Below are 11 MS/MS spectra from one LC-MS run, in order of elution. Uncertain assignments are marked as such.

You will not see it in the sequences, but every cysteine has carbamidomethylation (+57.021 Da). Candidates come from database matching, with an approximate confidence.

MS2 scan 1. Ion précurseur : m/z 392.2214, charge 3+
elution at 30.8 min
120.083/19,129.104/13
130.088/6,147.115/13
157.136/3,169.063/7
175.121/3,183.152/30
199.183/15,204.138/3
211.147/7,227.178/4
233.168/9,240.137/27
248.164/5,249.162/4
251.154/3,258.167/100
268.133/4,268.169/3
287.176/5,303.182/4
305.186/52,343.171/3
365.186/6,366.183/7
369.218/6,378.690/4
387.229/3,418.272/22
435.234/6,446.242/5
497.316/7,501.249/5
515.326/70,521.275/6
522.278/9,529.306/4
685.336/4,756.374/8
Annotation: 175.121: y1 +R | 303.182: y2 +Q | 251.154: b2 +LH | 366.183: b3 +D | 240.137: b4²⁺ +I | 522.278: y9-H2O²⁺ | 756.374: b7-NH3 | 378.690: b7-NH3²⁺
Plausible peptides:
* LHDIPNT(-h2o)VQR 35%
* something else 65%

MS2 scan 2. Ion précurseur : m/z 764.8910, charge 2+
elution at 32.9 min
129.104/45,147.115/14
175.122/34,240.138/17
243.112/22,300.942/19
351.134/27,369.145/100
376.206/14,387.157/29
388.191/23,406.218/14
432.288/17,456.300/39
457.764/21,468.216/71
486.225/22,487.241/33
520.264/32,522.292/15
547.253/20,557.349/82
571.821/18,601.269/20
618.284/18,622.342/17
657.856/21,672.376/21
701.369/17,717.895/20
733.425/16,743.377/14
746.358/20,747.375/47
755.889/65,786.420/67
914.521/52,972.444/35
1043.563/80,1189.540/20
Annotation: 175.122: y1 +R | 456.300: y4 +PAI | 557.349: y5 +T | 672.376: y6 +D | 786.420: y7 +N | 914.521: y8 +K | 457.764: y8²⁺ | 1043.563: y9 +E | 571.821: y10²⁺ +V | 622.342: y11²⁺ +T | 387.157: b4 | 486.225: b5 +V | 972.444: b9 | 369.145: b4-H2O | 468.216: b5-H2O | 755.889: parent-H2O²⁺
Plausible peptides:
* TN(-nh3)STVEKNDTPAIR 70%
* something else 30%

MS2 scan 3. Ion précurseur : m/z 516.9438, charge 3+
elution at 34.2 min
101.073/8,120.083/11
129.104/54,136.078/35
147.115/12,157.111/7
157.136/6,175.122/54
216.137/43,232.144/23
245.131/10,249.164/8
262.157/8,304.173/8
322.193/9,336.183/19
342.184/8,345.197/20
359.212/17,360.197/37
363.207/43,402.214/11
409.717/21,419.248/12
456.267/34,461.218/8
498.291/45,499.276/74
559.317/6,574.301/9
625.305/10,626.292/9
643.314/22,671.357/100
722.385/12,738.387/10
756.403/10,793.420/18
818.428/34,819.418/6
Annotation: 147.115: y1 +K | 643.314: y5 | 756.403: y6 +L | 559.317: b5 | 722.385: b6 +Y | 793.420: b7 +A | 129.104: y1-H2O | 625.305: y5-H2O | 626.292: y5-NH3 | 738.387: y6-H2O | 101.073: imm Q | 136.078: imm Y
Plausible peptides:
* TKLSEYALQQQ(-nh3)EK 15%
* TKLSEYALQ(-nh3)QQEK 15%
* TKLSEYALQQ(-nh3)QEK 15%
* something else 55%
Too few site-determining ions to place the modification firmly.

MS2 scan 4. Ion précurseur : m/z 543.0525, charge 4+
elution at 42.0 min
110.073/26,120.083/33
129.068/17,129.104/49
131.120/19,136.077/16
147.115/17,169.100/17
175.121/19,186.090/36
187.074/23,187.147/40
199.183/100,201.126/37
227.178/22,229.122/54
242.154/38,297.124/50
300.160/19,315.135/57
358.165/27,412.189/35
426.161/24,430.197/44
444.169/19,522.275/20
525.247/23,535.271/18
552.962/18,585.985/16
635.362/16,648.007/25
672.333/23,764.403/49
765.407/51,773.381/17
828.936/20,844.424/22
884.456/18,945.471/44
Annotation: 175.121: y1 +R | 535.271: y4 +CVT | 672.333: y5 +H | 773.381: y6 +T | 844.424: y7 +A | 945.471: y8 +T | 828.936: y15²⁺ | 552.962: y15³⁺ | 585.985: y16³⁺ +V | 648.007: y18³⁺ +DA | 227.178: b2 +II | 199.183: a2 | 300.160: int IDA | 110.073: imm H
Plausible peptides:
* IIDAVGGKENIITATHCVTR via the M+1 peak 90%
Backbone bonds with an ion: 9 of 19

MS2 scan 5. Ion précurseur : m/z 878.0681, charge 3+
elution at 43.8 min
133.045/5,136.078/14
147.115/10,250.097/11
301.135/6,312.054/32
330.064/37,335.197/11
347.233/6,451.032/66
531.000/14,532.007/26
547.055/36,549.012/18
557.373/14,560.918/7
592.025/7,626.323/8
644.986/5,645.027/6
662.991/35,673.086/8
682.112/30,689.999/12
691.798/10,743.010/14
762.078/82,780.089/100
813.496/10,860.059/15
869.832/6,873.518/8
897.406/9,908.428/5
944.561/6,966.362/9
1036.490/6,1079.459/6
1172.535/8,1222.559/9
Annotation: 147.115: y1 +K | 347.233: y3 +TV | 557.373: y5 +PI | 873.518: y8 +STQ | 944.561: y9 +A | 301.135: b2 +YH | 966.362: b8 | 1079.459: b9 +I | 136.078: imm Y
Plausible peptides:
* YHYDDSGQIN(deam)SMEM(ox)ASTQPITVK 75%
* YHYDDSGQINSMEM(ox)ASTQPITVK via the M+1 peak 5%
* something else 20%
The 1 Da shift has two readings: isotope or deamidation.

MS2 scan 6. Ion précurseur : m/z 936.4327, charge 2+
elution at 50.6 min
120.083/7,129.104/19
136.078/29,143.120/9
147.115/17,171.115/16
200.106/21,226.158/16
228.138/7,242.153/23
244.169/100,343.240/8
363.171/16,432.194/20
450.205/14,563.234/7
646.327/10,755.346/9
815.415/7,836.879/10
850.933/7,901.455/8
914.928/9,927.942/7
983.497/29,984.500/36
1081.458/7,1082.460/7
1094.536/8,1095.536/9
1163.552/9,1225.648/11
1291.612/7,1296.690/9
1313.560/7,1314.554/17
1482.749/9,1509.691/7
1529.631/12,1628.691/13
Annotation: 147.115: y1 +K | 244.169: y2 +P | 343.240: y3 +V | 901.455: y7 | 1163.552: y9 +FD | 1291.612: y10 +Q | 1509.691: y12 +SM | 755.346: y12²⁺ | 836.879: y13²⁺ +Y | 200.106: b2 +(carb)-GV | 363.171: b3 +Y | 450.205: b4 +S | 1529.631: b12 | 1628.691: b13 +V | 129.104: y1-H2O | 226.158: y2-H2O | 432.194: b4-H2O | 563.234: b5-H2O | 120.083: imm F | 136.078: imm Y
Plausible peptides:
* (carb)-GVYSMQFDHYEEVPK 85%
* something else 15%
Precursor error: +16.7 ppm | Backbone bonds with an ion: 9 of 14

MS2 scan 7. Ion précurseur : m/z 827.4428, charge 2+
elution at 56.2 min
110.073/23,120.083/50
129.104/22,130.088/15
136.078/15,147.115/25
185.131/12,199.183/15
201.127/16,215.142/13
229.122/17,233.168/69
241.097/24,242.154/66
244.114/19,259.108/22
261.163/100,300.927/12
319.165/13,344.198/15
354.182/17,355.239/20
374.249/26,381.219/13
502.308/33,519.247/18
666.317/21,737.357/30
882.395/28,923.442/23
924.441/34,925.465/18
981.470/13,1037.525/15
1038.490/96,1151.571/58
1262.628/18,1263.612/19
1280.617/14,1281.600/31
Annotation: 147.115: y1 +K | 381.219: y3 +AY | 882.395: y7 | 981.470: y8 +V | 1038.490: y9 +G | 1151.571: y10 +I | 261.163: b2 +FL | 374.249: b3 +L | 502.308: b4 +Q | 129.104: y1-H2O | 130.088: y1-NH3 | 233.168: a2 | 242.154: int LQ | 355.239: int LLQ | 120.083: imm F | 136.078: imm Y
Plausible peptides:
* FLLQIGVDEEQAYK via the M+1 peak 99%
Backbone bonds with an ion: 8 of 13

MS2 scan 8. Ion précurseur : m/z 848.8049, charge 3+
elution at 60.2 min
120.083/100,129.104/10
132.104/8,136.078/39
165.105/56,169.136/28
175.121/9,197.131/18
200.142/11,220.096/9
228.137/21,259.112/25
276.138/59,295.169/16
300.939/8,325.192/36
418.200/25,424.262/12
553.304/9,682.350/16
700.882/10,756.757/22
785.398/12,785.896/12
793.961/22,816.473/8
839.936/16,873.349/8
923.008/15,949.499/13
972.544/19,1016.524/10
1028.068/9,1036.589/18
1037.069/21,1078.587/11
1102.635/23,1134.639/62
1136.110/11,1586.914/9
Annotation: 175.121: y1 +R | 1586.914: y14 | 793.961: y14²⁺ | 923.008: y16²⁺ +EE | 972.544: y17²⁺ +V | 1134.639: y20²⁺ +PVQ | 756.757: y20³⁺ | 276.138: b2 +FQ | 1102.635: y20-CH4SO²⁺ | 259.112: b2-NH3 | 325.192: int QPV | 424.262: int PVQV | 553.304: int PVQVE | 682.350: int PVQVEE | 120.083: imm F
Plausible peptides:
* FQPVQVEEPSIKDSIM(ox)ILQGLR via the M+1 peak 60%
* something else 40%

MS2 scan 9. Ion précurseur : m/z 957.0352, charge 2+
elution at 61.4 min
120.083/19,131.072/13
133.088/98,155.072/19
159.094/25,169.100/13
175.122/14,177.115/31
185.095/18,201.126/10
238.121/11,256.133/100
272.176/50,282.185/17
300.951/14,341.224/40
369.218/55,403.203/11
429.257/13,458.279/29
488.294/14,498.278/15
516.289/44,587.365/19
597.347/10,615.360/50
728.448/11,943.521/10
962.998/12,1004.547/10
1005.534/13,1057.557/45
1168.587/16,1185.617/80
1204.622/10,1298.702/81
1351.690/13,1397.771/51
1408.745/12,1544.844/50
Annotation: 175.122: y1 +R | 272.176: y2 +P | 458.279: y4 +SV | 943.521: y9 | 1057.557: y10 +N | 1185.617: y11 +Q | 1298.702: y12 +I | 1397.771: y13 +V | 1544.844: y14 +F | 185.095: b2 +SP | 256.133: b3 +A | 369.218: b4 +I | 516.289: b5 +F | 615.360: b6 +V | 728.448: b7 +I | 1168.587: y11-NH3 | 238.121: b3-H2O | 498.278: b5-H2O | 597.347: b6-H2O | 341.224: a4 | 488.294: a5 | 587.365: a6 | 169.100: int PA | 201.126: int IS | 282.185: int PAI | 429.257: int PAIF | 120.083: imm F
Plausible peptides:
* SPAIFVIQNN(-nh3)GFAISVPR 50%
* SPAIFVIQN(-nh3)NGFAISVPR 20%
* something else 30%
Too few site-determining ions to place the modification firmly.

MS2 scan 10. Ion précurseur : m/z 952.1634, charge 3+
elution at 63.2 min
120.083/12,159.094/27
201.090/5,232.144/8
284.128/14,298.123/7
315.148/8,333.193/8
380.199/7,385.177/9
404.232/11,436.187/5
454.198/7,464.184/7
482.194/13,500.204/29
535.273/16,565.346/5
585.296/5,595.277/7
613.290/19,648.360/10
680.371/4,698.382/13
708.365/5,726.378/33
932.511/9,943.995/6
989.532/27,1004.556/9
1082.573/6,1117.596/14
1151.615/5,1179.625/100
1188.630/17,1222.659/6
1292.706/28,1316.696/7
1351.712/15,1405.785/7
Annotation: 232.144: y2 +GR | 333.193: y3 +T | 404.232: y4 +A | 535.273: y5 +M | 648.360: y6 +I | 932.511: y9 +GNL | 989.532: y10 +G | 1117.596: y11 +Q | 1188.630: y12 +A | 1316.696: y13 +Q | 380.199: b3 +ELH | 1004.556: b9 | 1222.659: b11 +FA | 1351.712: b12 +E | 120.083: imm F | 159.094: imm W
Plausible peptides:
* ELHPITLEAFAEWQAQGGNLIMATGR via the M+1 peak 99%
Backbone bonds with an ion: 14 of 25

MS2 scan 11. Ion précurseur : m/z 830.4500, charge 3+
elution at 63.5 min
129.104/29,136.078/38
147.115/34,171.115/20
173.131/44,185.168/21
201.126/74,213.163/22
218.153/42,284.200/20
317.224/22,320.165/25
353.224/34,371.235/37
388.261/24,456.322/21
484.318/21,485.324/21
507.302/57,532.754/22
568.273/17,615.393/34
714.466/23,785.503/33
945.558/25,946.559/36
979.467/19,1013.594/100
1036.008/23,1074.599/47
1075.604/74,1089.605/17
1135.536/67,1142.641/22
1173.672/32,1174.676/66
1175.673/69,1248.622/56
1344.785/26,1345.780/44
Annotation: 147.115: y1 +K | 317.224: y3 +AV | 615.393: y6 +AVQ | 714.466: y7 +V | 785.503: y8 +A | 1013.594: y10 +PM | 507.302: y10²⁺ | 1142.641: y11 +E | 1135.536: b11 | 1248.622: b12 +L | 129.104: y1-H2O | 284.200: int ALV
Plausible peptides:
* LPESLSLQDGALVEPMAVAVQAVK plus an aluminium ion in place of three protons (+23.958 Da), site not determined 40%
* something else 60%

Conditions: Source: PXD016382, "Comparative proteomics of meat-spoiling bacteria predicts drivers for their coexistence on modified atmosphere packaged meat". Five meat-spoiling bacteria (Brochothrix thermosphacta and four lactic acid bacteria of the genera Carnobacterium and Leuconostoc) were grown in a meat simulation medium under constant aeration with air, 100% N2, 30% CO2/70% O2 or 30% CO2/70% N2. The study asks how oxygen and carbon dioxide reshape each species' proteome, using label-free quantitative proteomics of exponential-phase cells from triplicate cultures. Proteins were digested with trypsin. Acquisition: HCD on Q Exactive HF-X.